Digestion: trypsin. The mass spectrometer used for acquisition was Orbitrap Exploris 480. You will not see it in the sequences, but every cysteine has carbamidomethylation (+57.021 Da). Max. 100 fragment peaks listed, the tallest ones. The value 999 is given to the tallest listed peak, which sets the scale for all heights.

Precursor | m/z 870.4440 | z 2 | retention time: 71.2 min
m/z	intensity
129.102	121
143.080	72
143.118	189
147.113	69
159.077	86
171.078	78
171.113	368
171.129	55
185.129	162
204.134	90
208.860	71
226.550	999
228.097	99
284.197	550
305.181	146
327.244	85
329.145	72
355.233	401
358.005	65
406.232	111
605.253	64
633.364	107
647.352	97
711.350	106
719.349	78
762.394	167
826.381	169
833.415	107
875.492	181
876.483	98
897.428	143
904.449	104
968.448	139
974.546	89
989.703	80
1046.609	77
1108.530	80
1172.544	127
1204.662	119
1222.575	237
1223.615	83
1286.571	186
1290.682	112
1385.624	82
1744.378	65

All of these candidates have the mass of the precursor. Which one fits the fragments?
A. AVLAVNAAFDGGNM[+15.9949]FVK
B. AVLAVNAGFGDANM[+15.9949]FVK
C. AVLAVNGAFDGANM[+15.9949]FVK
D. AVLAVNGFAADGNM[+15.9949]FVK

D (AVLAVNGFAADGNM[+15.9949]FVK).

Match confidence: 0.99
Peaks accounted for: 129.102 [y1-H2O], 143.118 [a2], 147.113 [y1], 171.113 [b2], 284.197 [b3], 355.233 [b4], 647.352 [y6-CH4SO], 711.350 [y6], 826.381 [y7], 833.415 [y8-CH4SO], 897.428 [y8], 904.449 [y9-CH4SO], 968.448 [y9], 1172.544 [y11], 1286.571 [y12]